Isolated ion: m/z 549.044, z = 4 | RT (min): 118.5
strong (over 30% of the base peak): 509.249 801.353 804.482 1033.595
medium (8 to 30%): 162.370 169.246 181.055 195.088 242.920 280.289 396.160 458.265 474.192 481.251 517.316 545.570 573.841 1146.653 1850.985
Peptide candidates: {"GHSNIYEVFLTQTVDTLKK": "good, 90%"}
Modifications: none
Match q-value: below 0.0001
From protein: Ubiquitin-like protein ISG15 (Isg15, Q64339)
Location: 89-107
Neutral mass: 2192.147 Da
Fragment assignments: 195.088 is b2+; 396.160 is b4+; 458.265 is y8-NH3++; 481.251 is a5+; 509.249 is b5+; 573.841 is y10++; 801.353 is b7+; 804.482 is y7+; 1033.595 is y9+; 1146.653 is y10+

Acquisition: Organism: Mus musculus. The proteins were cleaved with trypsin. These are HCD spectra acquired on Orbitrap Exploris 480.